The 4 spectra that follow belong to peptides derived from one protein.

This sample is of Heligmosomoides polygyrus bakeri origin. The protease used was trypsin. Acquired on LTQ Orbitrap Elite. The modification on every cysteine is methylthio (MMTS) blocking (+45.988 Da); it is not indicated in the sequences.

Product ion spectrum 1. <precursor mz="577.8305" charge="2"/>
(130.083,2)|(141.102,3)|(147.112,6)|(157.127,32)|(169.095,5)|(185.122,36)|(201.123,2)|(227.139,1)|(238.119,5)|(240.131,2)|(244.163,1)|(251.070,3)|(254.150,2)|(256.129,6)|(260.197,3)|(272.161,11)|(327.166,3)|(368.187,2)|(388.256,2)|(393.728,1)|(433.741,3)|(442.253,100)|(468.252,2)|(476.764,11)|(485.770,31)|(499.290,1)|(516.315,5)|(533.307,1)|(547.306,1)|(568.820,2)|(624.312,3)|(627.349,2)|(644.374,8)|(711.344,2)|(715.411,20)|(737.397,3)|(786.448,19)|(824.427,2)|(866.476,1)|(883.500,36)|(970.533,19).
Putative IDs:
1. ALSPAAQQQLK: 0.99
Fragment annotation:
(130.083,2) = n/a|(141.102,3) = n/a|(147.112,6) = y1|(157.127,32) = n/a|(169.095,5) = n/a|(185.122,36) = n/a|(201.123,2) = int LS|(227.139,1) = n/a|(238.119,5) = int SPA-H2O|(240.131,2) = n/a|(244.163,1) = a3|(251.070,3) = n/a|(254.150,2) = b3-H2O|(256.129,6) = int SPA|(260.197,3) = y2|(272.161,11) = b3|(327.166,3) = int SPAA|(368.187,2) = n/a|(388.256,2) = y3|(393.728,1) = y7 2+|(433.741,3) = y8-NH3 2+|(442.253,100) = y8 2+|(468.252,2) = n/a|(476.764,11) = y9-H2O 2+|(485.770,31) = y9 2+|(499.290,1) = y4-NH3|(516.315,5) = y4|(533.307,1) = y10-H2O 2+|(547.306,1) = n/a|(568.820,2) = precursor-H2O 2+|(624.312,3) = int PAAQQQ|(627.349,2) = y5-NH3|(644.374,8) = y5|(711.344,2) = n/a|(715.411,20) = y6|(737.397,3) = n/a|(786.448,19) = y7|(824.427,2) = n/a|(866.476,1) = y8-NH3|(883.500,36) = y8|(970.533,19) = y9.

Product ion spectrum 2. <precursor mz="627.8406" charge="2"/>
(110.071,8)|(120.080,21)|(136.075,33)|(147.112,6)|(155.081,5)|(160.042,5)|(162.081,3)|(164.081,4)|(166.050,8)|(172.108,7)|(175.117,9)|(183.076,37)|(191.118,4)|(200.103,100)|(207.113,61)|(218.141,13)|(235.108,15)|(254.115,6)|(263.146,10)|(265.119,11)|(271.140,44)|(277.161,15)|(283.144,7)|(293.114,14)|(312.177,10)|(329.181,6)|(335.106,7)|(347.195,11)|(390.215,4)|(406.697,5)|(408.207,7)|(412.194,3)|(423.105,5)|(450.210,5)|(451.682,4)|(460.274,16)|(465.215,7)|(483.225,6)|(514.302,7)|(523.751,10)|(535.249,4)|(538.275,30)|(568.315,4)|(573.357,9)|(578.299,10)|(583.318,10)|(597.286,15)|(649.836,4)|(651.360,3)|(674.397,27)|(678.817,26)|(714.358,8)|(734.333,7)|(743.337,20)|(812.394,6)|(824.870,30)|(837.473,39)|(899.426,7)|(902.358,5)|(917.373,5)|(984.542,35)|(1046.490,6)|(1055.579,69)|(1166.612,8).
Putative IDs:
1. AQAFYTIIEAK: 0.99
Fragment annotation:
(110.071,8) = n/a|(120.080,21) = imm. F|(136.075,33) = imm. Y|(147.112,6) = y1|(155.081,5) = n/a|(160.042,5) = n/a|(162.081,3) = n/a|(164.081,4) = n/a|(166.050,8) = n/a|(172.108,7) = a2|(175.117,9) = n/a|(183.076,37) = b2-NH3|(191.118,4) = n/a|(200.103,100) = b2|(207.113,61) = n/a|(218.141,13) = n/a|(235.108,15) = n/a|(254.115,6) = b3-NH3|(263.146,10) = n/a|(265.119,11) = int YT|(271.140,44) = b3|(277.161,15) = n/a|(283.144,7) = n/a|(293.114,14) = n/a|(312.177,10) = n/a|(329.181,6) = y3-H2O|(335.106,7) = n/a|(347.195,11) = y3|(390.215,4) = n/a|(406.697,5) = n/a|(408.207,7) = n/a|(412.194,3) = n/a|(423.105,5) = n/a|(450.210,5) = n/a|(451.682,4) = n/a|(460.274,16) = y4|(465.215,7) = n/a|(483.225,6) = int AFYT|(514.302,7) = n/a|(523.751,10) = n/a|(535.249,4) = n/a|(538.275,30) = n/a|(568.315,4) = n/a|(573.357,9) = y5|(578.299,10) = n/a|(583.318,10) = y10-H2O 2+|(597.286,15) = n/a|(649.836,4) = n/a|(651.360,3) = n/a|(674.397,27) = y6|(678.817,26) = n/a|(714.358,8) = n/a|(734.333,7) = n/a|(743.337,20) = n/a|(812.394,6) = n/a|(824.870,30) = n/a|(837.473,39) = y7|(899.426,7) = n/a|(902.358,5) = n/a|(917.373,5) = n/a|(984.542,35) = y8|(1046.490,6) = n/a|(1055.579,69) = y9|(1166.612,8) = y10-NH3.

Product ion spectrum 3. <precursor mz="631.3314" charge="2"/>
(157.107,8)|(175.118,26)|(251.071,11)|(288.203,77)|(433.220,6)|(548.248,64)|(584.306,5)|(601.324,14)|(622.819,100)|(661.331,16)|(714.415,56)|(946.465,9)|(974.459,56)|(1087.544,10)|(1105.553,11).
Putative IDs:
1. RFEDIPSEIR: 0.99
Fragment annotation:
(157.107,8) = y1-H2O|(175.118,26) = y1|(251.071,11) = n/a|(288.203,77) = y2|(433.220,6) = b3|(548.248,64) = b4|(584.306,5) = y5-NH3|(601.324,14) = n/a|(622.819,100) = precursor-NH3 2+|(661.331,16) = b5|(714.415,56) = y6|(946.465,9) = a8|(974.459,56) = b8|(1087.544,10) = b9|(1105.553,11) = y9.

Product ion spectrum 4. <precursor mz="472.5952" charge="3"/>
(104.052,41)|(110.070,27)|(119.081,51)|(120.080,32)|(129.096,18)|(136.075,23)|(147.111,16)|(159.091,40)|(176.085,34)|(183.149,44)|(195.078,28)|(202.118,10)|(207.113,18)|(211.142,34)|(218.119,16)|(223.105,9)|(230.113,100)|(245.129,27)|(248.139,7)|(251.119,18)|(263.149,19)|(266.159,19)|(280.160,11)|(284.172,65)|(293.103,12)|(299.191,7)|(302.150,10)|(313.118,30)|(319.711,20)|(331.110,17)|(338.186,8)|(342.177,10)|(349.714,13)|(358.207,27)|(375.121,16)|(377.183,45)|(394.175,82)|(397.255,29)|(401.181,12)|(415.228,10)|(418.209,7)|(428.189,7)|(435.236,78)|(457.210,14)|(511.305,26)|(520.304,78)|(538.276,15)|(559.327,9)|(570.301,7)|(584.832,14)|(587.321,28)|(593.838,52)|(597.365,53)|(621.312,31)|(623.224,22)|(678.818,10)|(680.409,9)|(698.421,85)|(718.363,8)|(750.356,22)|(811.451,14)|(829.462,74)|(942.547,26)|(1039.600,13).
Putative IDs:
1. TQFPIMTSIIHK: 0.99
Fragment annotation:
(104.052,41) = imm. M|(110.070,27) = imm. H|(119.081,51) = n/a|(120.080,32) = imm. F|(129.096,18) = n/a|(136.075,23) = n/a|(147.111,16) = y1|(159.091,40) = n/a|(176.085,34) = n/a|(183.149,44) = n/a|(195.078,28) = n/a|(202.118,10) = a2|(207.113,18) = n/a|(211.142,34) = n/a|(218.119,16) = n/a|(223.105,9) = n/a|(230.113,100) = b2|(245.129,27) = int FP|(248.139,7) = n/a|(251.119,18) = n/a|(263.149,19) = n/a|(266.159,19) = y2-H2O|(280.160,11) = n/a|(284.172,65) = y2|(293.103,12) = n/a|(299.191,7) = y5 2+|(302.150,10) = n/a|(313.118,30) = n/a|(319.711,20) = n/a|(331.110,17) = n/a|(338.186,8) = n/a|(342.177,10) = n/a|(349.714,13) = y6 2+|(358.207,27) = n/a|(375.121,16) = n/a|(377.183,45) = b3|(394.175,82) = n/a|(397.255,29) = y3|(401.181,12) = n/a|(415.228,10) = n/a|(418.209,7) = n/a|(428.189,7) = n/a|(435.236,78) = n/a|(457.210,14) = b4-NH3|(511.305,26) = n/a|(520.304,78) = y9 2+|(538.276,15) = n/a|(559.327,9) = a5|(570.301,7) = n/a|(584.832,14) = y10-H2O 2+|(587.321,28) = b5|(593.838,52) = y10 2+|(597.365,53) = n/a|(621.312,31) = n/a|(623.224,22) = n/a|(678.818,10) = n/a|(680.409,9) = y6-H2O|(698.421,85) = y6|(718.363,8) = b6|(750.356,22) = n/a|(811.451,14) = y7-H2O|(829.462,74) = y7|(942.547,26) = y8|(1039.600,13) = y9.

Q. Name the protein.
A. Fatty-acid and retinol-binding protein 1 (HPBE_LOCUS12591, A0A3P8D9C1).

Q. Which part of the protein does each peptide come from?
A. RFEDIPSEIR (22-31), AQAFYTIIEAK (84-94), ALSPAAQQQLK (159-169), TQFPIMTSIIHK (170-181).

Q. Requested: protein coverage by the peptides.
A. 24% of the sequence (44 out of 187 residues).